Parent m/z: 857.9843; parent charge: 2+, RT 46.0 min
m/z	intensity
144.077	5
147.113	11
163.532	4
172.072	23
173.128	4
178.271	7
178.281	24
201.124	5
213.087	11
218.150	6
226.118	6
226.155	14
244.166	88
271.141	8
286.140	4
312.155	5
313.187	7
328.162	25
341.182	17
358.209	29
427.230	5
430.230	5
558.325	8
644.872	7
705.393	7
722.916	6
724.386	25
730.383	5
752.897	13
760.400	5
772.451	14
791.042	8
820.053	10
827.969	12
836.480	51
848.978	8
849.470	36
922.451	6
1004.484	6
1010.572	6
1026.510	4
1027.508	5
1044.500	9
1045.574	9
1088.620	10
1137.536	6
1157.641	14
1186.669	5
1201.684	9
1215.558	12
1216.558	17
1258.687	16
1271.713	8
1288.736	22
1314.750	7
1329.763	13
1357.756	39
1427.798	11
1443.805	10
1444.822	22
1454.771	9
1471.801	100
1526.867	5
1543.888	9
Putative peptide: (carb)-QVGVSLNRIFTVNPK, strong
Calculated mass: 1713.9526 Da
Precursor mass error: +0.8 ppm
Explained intensity: 67%
Bond coverage: 11 of 14
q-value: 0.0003
Observed mass: 1713.954 Da
Residues whose order the peaks leave open: S5-L6, N7-I9
Peaks accounted for: 147.11 y1 +K; 244.17 y2 +P; 358.21 y3 +N; 558.33 y5 +TV; 705.39 y6 +F; 1088.62 y9 +NRI; 1288.74 y11 +SL; 644.87 y11^2; 1444.82 y13 +GV; 722.92 y13^2; 1543.89 y14 +V; 772.45 y14^2; 172.07 b1 +(carb)-Q; 271.14 b2 +V; 328.16 b3 +G; 427.23 b4 +V; 1010.57 b9; 1157.64 b10 +F; 1258.69 b11 +T; 1357.76 b12 +V; 1471.80 b13 +N; 226.16 y2-18; 341.18 y3-17; 1271.71 y11-17; 1427.80 y13-17; 1526.87 y14-17; 1454.77 b13-17; 144.08 a1; 1329.76 a12; 1443.81 a13; 848.98 p-18^2; 849.47 p-17^2; 173.13 SL-28 internal; 201.12 SL internal

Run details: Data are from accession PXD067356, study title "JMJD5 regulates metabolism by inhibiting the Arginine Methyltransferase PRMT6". Organisms in this study: Homo sapiens and Mus musculus. The sample: genotype: JMJD5 wild type. Protease: trypsin. Spectra from Orbitrap Fusion Lumos, fragmentation method HCD.